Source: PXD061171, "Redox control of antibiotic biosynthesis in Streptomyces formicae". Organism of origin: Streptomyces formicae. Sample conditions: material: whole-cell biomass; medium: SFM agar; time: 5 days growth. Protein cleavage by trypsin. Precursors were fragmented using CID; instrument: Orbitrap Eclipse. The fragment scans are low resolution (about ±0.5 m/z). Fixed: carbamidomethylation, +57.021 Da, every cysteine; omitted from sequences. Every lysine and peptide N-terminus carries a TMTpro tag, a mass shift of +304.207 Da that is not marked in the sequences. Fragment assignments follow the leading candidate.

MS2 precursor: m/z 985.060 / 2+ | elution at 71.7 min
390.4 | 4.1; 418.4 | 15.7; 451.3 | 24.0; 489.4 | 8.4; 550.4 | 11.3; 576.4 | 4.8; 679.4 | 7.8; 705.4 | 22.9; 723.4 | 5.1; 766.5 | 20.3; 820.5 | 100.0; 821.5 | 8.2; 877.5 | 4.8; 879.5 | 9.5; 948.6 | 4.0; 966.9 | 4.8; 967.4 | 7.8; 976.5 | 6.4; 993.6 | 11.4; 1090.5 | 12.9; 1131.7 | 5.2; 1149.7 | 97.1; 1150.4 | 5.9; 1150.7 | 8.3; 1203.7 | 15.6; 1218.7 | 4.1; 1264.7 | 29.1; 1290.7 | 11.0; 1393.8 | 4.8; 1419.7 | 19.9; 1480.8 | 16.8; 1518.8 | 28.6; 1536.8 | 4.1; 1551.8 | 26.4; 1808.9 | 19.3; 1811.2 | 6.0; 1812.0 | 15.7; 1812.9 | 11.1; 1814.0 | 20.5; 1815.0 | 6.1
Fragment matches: 451.3 (y1); 550.4 (y2); 679.4 (y3); 766.5 (y4); 879.5 (y5); 993.6 (y6); 1149.7 (y8); 1264.7 (y9); 1393.8 (y10); 1480.8 (y11); 1551.8 (y12); 418.4 (b1); 489.4 (b2); 576.4 (b3); 705.4 (b4); 820.5 (b5); 877.5 (b6); 1090.5 (b8); 1203.7 (b9); 1290.7 (b10); 1419.7 (b11); 1518.8 (b12); 1131.7 (y8-H2O); 390.4 (a1); 948.6 (a7); 821.5 (b5 iso1)
Rank 1: LASEN[Deamidated]GVNLSEVK
Chance of being right: 0.99
Alternative assignments: none found
Modifications: deamidation on N5
Molecular formula: C73[13C]14H147N17[15N]4O29
Calculated monoisotopic mass: 1968.1025 Da
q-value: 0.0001
Protein match: Dihydrolipoamide acetyltransferase component of pyruvate dehydrogenase complex (KY5_2166, A0A291Q6W9)
Location: 294-306
Taxon: Streptomyces formicae
Neutral mass: 1968.105 Da
Residues the ladder does not order: none